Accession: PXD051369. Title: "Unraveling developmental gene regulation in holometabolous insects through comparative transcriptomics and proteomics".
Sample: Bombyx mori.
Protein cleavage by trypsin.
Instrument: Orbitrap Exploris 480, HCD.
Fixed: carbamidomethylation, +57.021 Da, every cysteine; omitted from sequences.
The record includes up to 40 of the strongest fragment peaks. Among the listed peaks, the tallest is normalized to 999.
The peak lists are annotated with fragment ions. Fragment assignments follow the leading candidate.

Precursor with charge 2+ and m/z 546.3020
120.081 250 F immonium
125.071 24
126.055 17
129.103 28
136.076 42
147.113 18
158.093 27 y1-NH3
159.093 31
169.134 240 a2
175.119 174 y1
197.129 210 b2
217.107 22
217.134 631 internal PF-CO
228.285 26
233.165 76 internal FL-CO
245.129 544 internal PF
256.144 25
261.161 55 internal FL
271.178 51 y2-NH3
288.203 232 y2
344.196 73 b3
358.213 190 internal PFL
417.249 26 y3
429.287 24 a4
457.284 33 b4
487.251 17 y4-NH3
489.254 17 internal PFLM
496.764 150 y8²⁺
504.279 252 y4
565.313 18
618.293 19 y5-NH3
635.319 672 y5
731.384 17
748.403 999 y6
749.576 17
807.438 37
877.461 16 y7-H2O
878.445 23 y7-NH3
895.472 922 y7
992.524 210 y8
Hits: {"VPFLMSELR": "firm, 99%"}
Mods: none | Calculated monoisotopic mass: 1090.5845 Da | Precursor error: +4.5 ppm | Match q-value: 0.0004 | From protein: Inositol-3-phosphate synthase (101745369, A0A8R1WFZ9)